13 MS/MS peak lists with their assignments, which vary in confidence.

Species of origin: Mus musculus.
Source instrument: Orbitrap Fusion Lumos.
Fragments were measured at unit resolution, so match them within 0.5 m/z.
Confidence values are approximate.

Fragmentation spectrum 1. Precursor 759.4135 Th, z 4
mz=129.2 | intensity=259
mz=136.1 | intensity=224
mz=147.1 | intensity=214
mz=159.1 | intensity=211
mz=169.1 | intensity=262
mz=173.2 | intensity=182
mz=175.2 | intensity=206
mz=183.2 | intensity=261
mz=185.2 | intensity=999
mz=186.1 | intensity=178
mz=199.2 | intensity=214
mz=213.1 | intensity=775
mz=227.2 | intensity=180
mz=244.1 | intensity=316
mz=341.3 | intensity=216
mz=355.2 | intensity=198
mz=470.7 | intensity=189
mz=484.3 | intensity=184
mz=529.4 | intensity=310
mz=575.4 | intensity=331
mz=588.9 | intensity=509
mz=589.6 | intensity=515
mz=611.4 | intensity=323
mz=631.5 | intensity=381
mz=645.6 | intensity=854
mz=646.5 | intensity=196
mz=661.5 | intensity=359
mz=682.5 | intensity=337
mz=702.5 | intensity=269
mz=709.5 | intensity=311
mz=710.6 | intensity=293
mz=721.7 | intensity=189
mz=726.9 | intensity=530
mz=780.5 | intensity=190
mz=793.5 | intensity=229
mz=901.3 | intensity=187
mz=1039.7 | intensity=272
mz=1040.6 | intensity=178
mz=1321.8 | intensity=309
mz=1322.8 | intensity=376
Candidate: no reliable match

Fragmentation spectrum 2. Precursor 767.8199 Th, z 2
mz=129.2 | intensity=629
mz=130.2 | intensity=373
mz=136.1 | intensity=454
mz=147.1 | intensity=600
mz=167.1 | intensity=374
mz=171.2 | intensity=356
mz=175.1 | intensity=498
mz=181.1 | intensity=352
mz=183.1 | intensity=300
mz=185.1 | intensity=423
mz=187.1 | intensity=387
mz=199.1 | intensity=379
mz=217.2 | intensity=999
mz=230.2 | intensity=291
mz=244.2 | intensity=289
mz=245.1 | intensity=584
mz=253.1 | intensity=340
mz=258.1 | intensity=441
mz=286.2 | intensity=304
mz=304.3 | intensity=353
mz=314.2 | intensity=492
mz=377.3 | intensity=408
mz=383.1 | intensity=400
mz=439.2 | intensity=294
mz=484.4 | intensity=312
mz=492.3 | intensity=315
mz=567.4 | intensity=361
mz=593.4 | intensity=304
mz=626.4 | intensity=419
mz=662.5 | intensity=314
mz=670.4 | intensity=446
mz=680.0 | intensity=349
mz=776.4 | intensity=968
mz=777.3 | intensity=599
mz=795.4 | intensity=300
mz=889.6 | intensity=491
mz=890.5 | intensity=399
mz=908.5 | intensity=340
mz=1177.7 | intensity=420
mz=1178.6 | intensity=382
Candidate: ESSPFINS(ph)TDTEK (prob. 0.55); else ESS(ph)PFINSTDTEK (prob. 0.40)
The site of the modification is ambiguous.
Matched peaks, assuming the first:
y1	147.1
y3	377.3
y4	492.3
y5	593.4
b2	217.2
b3	304.3
y1-H2O	129.2
y6-H3PO4	662.5
y7-H3PO4	776.4
y8-H3PO4	889.6
b2-H2O	199.1
b3-H2O	286.2
y7-H3PO4 isotope	777.3

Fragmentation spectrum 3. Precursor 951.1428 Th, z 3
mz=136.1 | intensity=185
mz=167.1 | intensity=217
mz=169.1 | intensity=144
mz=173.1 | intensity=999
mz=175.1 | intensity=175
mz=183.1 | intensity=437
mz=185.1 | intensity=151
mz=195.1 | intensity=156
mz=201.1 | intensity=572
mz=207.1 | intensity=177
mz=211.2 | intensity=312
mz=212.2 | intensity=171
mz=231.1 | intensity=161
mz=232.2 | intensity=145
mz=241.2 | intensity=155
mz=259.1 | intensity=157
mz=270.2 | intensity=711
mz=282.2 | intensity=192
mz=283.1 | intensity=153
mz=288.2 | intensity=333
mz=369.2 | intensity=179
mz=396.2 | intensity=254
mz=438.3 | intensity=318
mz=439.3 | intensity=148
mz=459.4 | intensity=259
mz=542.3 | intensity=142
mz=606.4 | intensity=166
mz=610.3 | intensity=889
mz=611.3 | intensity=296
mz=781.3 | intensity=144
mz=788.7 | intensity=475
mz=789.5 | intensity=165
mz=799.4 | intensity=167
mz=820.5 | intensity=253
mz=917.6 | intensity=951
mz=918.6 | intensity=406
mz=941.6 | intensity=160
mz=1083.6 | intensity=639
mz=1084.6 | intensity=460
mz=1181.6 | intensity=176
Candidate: unknown

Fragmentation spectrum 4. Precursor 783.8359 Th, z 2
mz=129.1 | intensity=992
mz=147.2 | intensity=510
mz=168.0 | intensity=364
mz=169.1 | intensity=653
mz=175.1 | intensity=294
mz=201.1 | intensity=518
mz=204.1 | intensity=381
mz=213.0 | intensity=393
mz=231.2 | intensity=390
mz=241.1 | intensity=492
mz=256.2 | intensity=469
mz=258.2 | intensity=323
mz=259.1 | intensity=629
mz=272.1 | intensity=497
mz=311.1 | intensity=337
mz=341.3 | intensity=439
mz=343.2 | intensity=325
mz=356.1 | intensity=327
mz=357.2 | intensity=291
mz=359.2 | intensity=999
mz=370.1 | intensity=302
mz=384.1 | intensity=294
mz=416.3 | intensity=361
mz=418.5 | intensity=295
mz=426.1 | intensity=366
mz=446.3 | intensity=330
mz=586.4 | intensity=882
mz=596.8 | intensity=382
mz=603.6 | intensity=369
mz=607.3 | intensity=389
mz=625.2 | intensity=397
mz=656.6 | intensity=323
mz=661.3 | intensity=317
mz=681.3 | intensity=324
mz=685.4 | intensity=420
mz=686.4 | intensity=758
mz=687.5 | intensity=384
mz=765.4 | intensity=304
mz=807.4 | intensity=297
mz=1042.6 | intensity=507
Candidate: not identified

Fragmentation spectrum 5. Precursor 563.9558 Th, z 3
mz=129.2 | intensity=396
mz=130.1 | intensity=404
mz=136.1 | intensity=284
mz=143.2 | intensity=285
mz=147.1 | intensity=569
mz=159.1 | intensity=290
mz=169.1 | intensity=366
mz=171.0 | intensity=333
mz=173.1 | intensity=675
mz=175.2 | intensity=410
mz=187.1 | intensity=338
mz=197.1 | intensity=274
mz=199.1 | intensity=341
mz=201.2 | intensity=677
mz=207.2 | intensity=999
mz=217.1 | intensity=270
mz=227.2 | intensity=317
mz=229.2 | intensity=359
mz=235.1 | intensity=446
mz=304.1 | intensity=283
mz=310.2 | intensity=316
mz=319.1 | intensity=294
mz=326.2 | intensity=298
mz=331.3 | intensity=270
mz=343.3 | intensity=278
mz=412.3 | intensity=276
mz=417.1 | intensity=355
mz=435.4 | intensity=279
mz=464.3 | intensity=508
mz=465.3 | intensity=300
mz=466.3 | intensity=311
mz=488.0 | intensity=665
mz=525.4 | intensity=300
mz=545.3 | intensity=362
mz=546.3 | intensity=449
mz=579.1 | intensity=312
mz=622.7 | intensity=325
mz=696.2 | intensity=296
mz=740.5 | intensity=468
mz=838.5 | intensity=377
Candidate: unknown

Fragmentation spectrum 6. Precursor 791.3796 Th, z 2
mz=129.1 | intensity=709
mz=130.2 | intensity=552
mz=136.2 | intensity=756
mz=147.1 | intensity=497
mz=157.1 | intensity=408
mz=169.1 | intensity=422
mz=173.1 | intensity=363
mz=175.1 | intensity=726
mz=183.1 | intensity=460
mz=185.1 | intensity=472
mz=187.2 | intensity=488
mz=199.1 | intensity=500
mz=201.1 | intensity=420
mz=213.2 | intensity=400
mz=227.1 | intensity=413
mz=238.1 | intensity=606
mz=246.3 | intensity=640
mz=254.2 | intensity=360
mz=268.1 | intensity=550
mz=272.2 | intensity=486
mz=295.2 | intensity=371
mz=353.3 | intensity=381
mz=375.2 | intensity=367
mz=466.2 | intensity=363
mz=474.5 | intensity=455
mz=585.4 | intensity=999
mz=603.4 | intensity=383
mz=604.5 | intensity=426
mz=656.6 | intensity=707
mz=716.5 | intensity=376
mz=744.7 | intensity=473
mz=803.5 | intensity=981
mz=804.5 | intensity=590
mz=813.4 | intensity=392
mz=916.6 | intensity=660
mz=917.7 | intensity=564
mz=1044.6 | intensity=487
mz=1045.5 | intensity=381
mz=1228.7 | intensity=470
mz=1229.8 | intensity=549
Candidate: ATT(ph)PSQLSIEVEAR (prob. 0.95)
Matched peaks:
y1	175.1
y2	246.3
y3	375.2
y4	474.5
y5	603.4
y6	716.5
y7	803.5
y8	916.6
y9	1044.6
y11	1228.7
b2	173.1
y12-H3PO4++	656.6
b4-H3PO4	353.3
y7 isotope	804.5
y9 isotope	1045.5

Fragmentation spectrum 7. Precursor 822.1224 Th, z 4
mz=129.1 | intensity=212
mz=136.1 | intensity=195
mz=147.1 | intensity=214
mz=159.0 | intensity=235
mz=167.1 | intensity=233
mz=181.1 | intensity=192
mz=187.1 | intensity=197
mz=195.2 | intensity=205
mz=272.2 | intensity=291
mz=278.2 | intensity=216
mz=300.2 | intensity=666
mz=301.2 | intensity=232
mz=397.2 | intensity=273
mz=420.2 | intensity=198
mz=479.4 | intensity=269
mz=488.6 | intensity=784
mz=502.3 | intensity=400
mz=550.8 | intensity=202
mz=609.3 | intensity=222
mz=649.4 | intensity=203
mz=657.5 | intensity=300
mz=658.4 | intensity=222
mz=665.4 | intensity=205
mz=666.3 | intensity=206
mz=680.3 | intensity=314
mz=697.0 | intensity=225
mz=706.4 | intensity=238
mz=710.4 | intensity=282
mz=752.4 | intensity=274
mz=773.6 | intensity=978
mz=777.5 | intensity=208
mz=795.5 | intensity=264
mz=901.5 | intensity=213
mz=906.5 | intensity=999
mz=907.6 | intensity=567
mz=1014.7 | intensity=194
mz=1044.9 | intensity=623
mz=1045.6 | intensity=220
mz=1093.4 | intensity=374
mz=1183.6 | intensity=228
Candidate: no peptide assigned

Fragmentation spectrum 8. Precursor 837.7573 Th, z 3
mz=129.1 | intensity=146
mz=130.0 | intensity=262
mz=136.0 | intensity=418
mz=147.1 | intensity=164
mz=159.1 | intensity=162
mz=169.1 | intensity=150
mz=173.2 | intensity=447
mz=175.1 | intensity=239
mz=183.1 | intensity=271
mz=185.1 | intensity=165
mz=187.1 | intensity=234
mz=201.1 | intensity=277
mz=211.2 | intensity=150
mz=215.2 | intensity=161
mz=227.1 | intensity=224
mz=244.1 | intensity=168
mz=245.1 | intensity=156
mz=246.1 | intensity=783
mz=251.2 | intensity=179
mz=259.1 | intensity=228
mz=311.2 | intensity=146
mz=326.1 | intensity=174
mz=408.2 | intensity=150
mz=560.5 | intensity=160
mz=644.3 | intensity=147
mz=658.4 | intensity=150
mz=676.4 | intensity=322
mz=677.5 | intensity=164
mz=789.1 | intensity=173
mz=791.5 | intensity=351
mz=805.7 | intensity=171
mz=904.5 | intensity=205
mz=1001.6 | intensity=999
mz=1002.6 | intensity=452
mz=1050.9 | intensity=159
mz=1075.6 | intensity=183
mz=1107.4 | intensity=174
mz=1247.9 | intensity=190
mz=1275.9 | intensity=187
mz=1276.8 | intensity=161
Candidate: unidentified

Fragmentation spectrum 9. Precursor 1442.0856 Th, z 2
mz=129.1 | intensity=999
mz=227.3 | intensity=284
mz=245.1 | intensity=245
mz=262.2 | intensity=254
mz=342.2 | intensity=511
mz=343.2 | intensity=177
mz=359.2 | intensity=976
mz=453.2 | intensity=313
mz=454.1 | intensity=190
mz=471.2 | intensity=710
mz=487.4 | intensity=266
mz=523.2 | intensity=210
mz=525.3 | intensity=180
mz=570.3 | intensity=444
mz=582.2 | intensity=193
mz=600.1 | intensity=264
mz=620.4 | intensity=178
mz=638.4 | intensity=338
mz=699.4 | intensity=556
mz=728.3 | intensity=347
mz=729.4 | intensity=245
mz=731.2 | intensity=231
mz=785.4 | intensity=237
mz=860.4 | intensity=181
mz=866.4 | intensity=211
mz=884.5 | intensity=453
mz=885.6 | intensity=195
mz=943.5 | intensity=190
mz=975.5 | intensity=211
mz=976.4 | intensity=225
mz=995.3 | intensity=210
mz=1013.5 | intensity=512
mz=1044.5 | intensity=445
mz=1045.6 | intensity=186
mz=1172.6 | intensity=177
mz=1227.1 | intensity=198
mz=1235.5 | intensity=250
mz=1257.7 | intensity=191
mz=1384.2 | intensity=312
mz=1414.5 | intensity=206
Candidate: EGKPEDEVEPEDEEKS(ph)DEDEKPDK selected as M+1 (prob. 0.99)
Matched peaks:
y2	262.2
y3	359.2
y4	487.4
y6	731.2
y7	860.4
y8	975.5
b7	785.4
b8	884.5
b9	1013.5
y1-H2O	129.1
y2-NH3	245.1
y3-NH3	342.2
y9-H3PO4	1044.5
y10-H3PO4	1172.6
y20-H2O++	1227.1
y21-H3PO4++	1235.5
b5-H2O	523.2
b6-H2O	638.4
b8-H2O	866.4
b9-H2O	995.3
b8 isotope	885.6
y9-H3PO4 isotope	1045.6

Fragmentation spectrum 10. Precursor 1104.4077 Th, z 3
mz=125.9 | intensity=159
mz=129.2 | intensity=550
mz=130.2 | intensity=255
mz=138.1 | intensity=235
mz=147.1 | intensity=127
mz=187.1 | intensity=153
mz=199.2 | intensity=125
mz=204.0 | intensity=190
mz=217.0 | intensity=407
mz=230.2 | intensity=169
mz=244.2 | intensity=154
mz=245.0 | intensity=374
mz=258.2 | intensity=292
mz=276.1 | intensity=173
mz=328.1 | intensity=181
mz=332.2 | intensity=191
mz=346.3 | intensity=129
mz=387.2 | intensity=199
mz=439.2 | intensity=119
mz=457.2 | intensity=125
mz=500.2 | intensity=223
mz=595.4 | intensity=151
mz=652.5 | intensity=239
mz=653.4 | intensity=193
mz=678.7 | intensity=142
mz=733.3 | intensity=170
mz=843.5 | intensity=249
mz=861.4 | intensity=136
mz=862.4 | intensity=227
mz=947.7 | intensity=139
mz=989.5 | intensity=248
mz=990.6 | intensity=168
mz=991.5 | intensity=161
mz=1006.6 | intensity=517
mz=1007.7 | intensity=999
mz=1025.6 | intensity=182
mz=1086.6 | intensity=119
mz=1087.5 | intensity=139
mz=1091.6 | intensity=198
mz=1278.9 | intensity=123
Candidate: not identified

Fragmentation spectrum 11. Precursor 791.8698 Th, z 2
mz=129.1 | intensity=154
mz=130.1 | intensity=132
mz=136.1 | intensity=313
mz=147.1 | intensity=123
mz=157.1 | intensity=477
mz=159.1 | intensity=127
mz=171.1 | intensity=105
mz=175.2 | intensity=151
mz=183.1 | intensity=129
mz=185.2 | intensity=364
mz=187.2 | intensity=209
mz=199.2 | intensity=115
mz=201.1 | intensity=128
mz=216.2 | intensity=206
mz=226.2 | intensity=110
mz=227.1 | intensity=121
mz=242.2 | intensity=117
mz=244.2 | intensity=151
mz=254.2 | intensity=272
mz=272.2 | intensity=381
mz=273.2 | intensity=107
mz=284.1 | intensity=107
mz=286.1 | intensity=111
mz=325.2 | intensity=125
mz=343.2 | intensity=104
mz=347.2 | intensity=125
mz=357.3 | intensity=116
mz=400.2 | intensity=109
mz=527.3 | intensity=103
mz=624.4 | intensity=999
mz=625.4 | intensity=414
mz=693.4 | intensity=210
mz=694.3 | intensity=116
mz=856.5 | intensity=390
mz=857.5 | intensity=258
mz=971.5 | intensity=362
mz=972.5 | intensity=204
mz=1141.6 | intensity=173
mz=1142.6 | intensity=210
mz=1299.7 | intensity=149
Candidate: not identified

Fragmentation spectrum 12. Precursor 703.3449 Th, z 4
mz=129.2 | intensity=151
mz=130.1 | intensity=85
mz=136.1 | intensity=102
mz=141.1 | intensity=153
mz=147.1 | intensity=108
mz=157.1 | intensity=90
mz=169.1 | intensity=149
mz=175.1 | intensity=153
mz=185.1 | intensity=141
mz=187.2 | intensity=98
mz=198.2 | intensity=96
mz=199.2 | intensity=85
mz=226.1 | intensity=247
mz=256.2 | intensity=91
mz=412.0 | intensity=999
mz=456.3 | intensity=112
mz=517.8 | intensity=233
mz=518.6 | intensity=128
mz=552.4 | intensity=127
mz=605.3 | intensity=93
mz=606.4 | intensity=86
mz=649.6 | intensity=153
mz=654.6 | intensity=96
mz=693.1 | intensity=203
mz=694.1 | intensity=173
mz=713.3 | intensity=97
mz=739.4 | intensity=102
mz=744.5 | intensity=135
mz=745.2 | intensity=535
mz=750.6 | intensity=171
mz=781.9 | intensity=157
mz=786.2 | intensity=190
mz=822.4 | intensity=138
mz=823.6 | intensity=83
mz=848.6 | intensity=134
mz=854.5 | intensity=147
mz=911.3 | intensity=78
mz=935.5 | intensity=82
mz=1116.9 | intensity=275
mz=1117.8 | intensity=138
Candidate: APSPQPGLGSIHADSPPS(ph)PDPIRPPSR (prob. 0.90); else APSPQPGLGSIHADS(ph)PPSPDPIRPPSR (prob. 0.05)
The site of the modification is ambiguous.
Matched peaks, assuming the first:
y1	175.1
y4	456.3
y7	822.4
y7++	412.0
y9++	517.8
y21+++	745.2
b2	169.1
b3	256.2
y1-H2O	157.1
y10-H3PO4++	552.4
y13-H3PO4++	693.1
y14-H3PO4++	750.6
y16-H3PO4++	854.5
y17-H3PO4++	911.3
a2	141.1
y15-H3PO4++ or b23+++	786.2
y22-H3PO4++ or y21++	1116.9

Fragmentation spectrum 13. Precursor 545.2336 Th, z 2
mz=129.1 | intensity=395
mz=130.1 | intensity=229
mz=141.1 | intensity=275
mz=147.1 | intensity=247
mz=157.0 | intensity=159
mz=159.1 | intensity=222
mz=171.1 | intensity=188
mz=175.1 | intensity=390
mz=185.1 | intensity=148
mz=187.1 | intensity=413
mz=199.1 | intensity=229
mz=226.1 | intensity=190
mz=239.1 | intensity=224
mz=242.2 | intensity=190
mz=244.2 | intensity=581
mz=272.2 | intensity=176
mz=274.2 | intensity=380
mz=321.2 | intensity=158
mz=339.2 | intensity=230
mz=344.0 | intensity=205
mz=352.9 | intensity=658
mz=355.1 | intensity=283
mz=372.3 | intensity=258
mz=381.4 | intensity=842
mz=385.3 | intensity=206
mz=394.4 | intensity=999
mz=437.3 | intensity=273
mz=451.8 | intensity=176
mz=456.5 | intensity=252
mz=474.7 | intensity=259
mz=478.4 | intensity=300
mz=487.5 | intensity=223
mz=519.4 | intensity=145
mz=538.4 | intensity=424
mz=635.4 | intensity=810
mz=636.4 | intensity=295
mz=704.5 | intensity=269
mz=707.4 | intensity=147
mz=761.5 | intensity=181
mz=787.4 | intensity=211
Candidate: ADTS(ph)PTYVR (prob. 0.95)
Matched peaks:
y1	175.1
y2	274.2
y3	437.3
y4	538.4
y5	635.4
b2	187.1
y6-H3PO4	704.5
y6-H3PO4++	352.9
a2	159.1
y5 isotope	636.4